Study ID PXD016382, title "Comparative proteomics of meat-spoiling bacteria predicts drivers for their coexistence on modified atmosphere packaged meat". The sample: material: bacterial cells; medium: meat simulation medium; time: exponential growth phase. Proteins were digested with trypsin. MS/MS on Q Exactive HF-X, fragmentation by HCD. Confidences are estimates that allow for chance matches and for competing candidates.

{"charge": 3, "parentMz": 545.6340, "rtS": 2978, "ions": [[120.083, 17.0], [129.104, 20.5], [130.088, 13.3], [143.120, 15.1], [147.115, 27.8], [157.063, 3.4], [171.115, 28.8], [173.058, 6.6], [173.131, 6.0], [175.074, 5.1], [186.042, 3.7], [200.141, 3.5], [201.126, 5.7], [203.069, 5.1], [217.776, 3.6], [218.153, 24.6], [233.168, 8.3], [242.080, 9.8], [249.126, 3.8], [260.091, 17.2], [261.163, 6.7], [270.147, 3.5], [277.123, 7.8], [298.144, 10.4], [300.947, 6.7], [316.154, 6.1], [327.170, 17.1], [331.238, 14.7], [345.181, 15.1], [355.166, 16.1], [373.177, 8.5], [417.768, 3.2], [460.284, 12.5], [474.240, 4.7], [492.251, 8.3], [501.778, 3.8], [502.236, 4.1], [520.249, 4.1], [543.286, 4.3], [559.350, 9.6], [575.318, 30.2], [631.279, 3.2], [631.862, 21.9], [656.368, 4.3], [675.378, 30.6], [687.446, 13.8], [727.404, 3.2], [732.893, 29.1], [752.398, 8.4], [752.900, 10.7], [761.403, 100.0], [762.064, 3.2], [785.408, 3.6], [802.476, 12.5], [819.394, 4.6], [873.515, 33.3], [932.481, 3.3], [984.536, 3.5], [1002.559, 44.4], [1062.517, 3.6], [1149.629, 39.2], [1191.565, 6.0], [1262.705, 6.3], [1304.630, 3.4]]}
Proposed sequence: IGN(deam)SLFEADKVELAK 0.99
Mods: deamidation on N3 | Matched intensity: 86% | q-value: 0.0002
Assignments: 761.403 is y14(2+), 1002.559 is y9, 1149.629 is y10, 873.515 is y8, 675.378 is y12(2+), 575.318 is y10(2+), 732.893 is y13(2+), 171.115 is b2, 147.115 is y1, 218.153 is y2, 631.862 is y11(2+), 129.104 is y1-H2O, 260.091 is int GN(deam)S, 120.083 is imm F, 355.166 is b4-H2O, 143.120 is a2, 345.181 is a4, 331.238 is y3, 687.446 is y6, 130.088 is y1-NH3, 460.284 is y4, 802.476 is y7, 752.900 is y14-H2O(2+) 13C, 298.144 is int N(deam)SL-H2O, 242.080 is int GN(deam)S-H2O, 559.350 is y5, 373.177 is b4, 752.398 is y14-H2O(2+), 233.168 is int LF-CO, 277.123 is int FE, 261.163 is int LF, 173.058 is int GN(deam), 1262.705 is y11, 316.154 is int N(deam)SL, 201.126 is y2-NH3, 175.074 is int N(deam)S-CO, 203.069 is int N(deam)S, 501.778 is y9(2+), 249.126 is int FE-CO, 200.141 is y2-H2O